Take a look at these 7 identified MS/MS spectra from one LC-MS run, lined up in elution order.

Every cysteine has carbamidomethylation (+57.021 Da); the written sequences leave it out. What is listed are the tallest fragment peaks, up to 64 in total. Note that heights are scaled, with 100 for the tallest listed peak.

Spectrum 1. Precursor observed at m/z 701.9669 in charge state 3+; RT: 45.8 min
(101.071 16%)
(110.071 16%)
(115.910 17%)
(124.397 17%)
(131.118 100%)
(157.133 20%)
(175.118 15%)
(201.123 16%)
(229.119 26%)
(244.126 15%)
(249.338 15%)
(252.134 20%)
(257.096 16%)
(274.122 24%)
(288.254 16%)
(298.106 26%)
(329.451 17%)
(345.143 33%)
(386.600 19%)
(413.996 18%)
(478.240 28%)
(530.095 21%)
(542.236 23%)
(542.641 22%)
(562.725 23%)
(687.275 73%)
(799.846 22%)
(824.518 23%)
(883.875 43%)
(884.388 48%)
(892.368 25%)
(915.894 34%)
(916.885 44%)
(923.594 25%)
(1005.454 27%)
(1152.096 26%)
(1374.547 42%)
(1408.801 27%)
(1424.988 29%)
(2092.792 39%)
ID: LCSEQLSSQNHYDYGM[Oxidation]R, 0.90
Mods: oxidation on M16
Precursor error: +0.1 ppm
Order taken from the database: L1-C2, S3-L6, S7-D13, Y14-M16
Assignments:
101.07 imm. Q
110.07 imm. H
175.12 y1
274.12 b2
478.24 y4-CH4SO
542.24 y4
687.28 y11^2+
915.89 y15^2+

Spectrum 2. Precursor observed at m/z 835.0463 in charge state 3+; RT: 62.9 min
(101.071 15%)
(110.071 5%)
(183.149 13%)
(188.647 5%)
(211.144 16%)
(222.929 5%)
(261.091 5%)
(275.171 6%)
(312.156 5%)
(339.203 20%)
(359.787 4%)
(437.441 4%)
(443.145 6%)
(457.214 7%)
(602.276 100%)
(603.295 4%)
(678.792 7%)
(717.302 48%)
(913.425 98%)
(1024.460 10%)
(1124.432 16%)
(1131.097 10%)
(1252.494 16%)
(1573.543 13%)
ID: MEATHFPYM[Oxidation]QPLQPVDPDDQK, 0.85
Mods: oxidation on M9
Precursor error: -1.0 ppm
Order taken from the database: M1-E2, A3-F6, P7-Q10, P11-Q13, P14-D16, P17-D19, Q20-K21
Assignments:
101.07 imm. Q
110.07 imm. H
183.15 PL-CO internal
211.14 PL internal
261.09 b2
275.17 y2
312.16 PVD internal
339.20 QPL internal
457.21 y8^2+
602.28 y5
717.30 b6
913.43 y8
1024.46 y9-NH3
1252.49 b10

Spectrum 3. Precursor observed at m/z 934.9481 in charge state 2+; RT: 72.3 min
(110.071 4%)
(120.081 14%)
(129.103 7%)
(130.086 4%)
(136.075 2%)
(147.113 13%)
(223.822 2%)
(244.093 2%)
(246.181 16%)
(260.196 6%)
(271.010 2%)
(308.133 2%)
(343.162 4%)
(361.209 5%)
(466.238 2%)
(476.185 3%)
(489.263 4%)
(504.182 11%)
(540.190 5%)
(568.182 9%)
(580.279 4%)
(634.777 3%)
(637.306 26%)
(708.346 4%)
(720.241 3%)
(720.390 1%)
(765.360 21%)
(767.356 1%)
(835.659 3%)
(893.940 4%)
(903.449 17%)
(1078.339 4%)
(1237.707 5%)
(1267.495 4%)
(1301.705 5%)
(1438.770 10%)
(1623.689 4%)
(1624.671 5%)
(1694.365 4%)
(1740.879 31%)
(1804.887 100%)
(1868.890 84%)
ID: [Gln->pyro-Glu]-QM[Oxidation]GDHPITM[Oxidation]QLIQDVK, 0.90
Mods: cyclisation to pyroglutamate on the N-terminus, oxidation on M2 and oxidation on M9
Precursor error: +0.4 ppm
Order taken from the database: Q1-D4, P6-I12
Assignments:
110.07 imm. H
129.10 y1-H2O
130.09 y1-NH3
147.11 y1
246.18 y2
361.21 y3
489.26 y4
504.18 b5-CH4SO
540.19 a5
568.18 b5
1237.71 y11-CH4SO
1301.71 y11
1438.77 y12
1623.69 b14
1868.89 prec

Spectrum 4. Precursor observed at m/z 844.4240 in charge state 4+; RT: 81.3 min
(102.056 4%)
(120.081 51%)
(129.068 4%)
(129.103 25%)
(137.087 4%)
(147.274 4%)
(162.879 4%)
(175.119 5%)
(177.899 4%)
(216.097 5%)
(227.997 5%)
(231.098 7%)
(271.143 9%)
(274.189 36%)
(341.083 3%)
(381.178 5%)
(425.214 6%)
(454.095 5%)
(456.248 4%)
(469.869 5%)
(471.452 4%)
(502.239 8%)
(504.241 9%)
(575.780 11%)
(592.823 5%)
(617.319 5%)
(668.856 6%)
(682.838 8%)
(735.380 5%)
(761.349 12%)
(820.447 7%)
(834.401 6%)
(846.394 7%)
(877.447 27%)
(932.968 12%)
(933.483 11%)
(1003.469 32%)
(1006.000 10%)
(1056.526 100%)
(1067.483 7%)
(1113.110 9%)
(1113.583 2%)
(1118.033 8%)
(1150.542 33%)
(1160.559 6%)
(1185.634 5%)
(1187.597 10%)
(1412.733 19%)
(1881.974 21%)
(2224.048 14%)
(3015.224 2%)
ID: KQLDEM[Oxidation]IEFITEQNNILDKPINDLDDVR, 0.99
Mods: oxidation on M6
Precursor error: -1.3 ppm
Order taken from the database: K1-M6, I7-E8, I10-T11, N15-I16, L17-D18, P20-I21, N22-D23
Assignments:
102.06 imm. E
120.08 b2-H2O^2+
175.12 y1
231.10 TE internal
274.19 y2
381.18 b6^2+
456.25 NILD internal
502.24 b8^2+
504.24 y4
575.78 b9^2+
592.82 y10^2+
617.32 y5
682.84 b11^2+
761.35 b6
820.45 y14^2+
846.39 y7
877.45 y15^2+
932.97 y16-NH3^2+
1003.47 b8
1006.00 y17^2+
1056.53 y9
1150.54 b9
1412.73 y12
1881.97 y16

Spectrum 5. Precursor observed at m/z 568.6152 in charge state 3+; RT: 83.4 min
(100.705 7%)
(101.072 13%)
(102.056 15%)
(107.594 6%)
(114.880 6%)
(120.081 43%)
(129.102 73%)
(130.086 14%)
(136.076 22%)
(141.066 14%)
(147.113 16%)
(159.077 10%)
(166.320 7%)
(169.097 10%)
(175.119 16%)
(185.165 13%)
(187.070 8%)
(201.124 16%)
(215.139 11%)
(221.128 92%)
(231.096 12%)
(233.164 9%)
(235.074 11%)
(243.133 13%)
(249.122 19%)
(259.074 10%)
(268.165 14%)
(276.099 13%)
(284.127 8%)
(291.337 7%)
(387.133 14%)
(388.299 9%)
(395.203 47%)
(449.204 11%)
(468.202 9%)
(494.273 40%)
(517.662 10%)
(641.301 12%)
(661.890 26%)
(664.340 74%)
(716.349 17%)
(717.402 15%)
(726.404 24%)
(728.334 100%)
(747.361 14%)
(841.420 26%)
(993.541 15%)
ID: TFAEIATEISM[Oxidation]VGYR, 0.99
Mods: oxidation on M11
Precursor error: +0.1 ppm
Order taken from the database: T1-F2, A3-E4, I5-E8, G13-Y14
Assignments:
102.06 imm. E
120.08 imm. F
136.08 imm. Y
175.12 y1
201.12 IS internal
215.14 EI-CO internal
221.13 a2
231.10 TE internal
235.07 SM[Oxidation] internal
243.13 EI internal
249.12 b2
395.20 y3
449.20 b4
494.27 y4
641.30 y5
664.34 y6-CH4SO
716.35 b7-H2O
728.33 y6
841.42 y7

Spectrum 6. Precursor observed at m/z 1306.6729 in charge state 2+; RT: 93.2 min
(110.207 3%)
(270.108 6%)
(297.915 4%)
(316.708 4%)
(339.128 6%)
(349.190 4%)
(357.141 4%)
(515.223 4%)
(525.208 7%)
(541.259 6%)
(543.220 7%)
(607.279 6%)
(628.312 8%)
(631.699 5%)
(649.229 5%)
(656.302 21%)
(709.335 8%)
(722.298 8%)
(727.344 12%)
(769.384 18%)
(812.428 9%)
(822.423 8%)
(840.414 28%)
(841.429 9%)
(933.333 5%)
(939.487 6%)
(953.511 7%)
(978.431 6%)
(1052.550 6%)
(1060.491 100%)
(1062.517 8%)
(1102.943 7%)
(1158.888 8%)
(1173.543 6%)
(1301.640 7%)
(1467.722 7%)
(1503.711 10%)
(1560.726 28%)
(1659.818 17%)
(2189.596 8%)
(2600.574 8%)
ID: ALPDGSWIIVGTTQLPQLDEEMAK, 0.90
Mods: none
Precursor error: +4.2 ppm
Order taken from the database: A1-S6, Q14-L15, P16-L18, M22-K24
Assignments:
270.11 PDG internal
349.19 y3
357.14 PDGS internal
541.26 b6
543.22 PDGSW internal
607.28 y5
656.30 PDGSWI internal
709.34 b7-H2O
722.30 y6
727.34 b7
812.43 a8
822.42 b8-H2O
840.41 b8
953.51 b9
1060.49 y9
1301.64 y11
1503.71 y13
1560.73 y14
1659.82 y15

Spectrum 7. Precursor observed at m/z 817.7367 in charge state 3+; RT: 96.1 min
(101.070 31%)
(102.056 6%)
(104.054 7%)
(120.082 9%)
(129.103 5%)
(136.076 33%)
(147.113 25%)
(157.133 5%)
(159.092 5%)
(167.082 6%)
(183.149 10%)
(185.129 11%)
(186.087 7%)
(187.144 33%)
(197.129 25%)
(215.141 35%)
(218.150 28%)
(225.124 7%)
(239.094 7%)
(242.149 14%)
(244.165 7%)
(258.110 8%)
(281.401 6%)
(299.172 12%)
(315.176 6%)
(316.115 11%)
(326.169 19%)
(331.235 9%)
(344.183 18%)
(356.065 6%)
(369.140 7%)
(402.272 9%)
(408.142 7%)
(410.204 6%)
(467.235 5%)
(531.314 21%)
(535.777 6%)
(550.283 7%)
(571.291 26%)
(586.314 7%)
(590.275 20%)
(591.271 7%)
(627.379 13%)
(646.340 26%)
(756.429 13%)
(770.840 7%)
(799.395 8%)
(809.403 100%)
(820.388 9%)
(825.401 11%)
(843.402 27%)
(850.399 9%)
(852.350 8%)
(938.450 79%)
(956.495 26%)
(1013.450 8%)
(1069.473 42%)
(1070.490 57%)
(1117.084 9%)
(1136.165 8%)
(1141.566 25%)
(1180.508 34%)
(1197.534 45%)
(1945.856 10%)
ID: LTELEEQLNALQMEYDEALAK, 0.99
Mods: none
Precursor error: -0.2 ppm
Order taken from the database: L1-T2, L4-E5, E6-Q7, N9-A10
Assignments:
101.07 imm. Q
102.06 imm. E
104.05 imm. M
129.10 y1-H2O
136.08 imm. Y
147.11 y1
157.13 AL-CO internal
185.13 AL internal
186.09 NA internal
187.14 a2
197.13 b2-H2O
215.14 b2
218.15 y2
242.15 QL internal
258.11 EQ internal
299.17 LNA internal
316.12 DEA internal
326.17 b3-H2O
331.24 y3
344.18 b3
402.27 y4
408.14 EYD internal
531.31 y5
586.31 b5
590.28 y10-H2O^2+
646.34 y6
809.40 y7
825.40 b7-H2O
843.40 b7
938.45 y8
956.50 b8
1069.47 y9
1141.57 b10
1180.51 y10-NH3
1197.53 y10

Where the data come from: The material is from Drosophila melanogaster. The sample: strain: w1118; material: sperm from seminal vesicles; time: 7 days old; medium: cornmeal medium. Digestion was done with trypsin. The mass spectrometer used for acquisition was Q Exactive.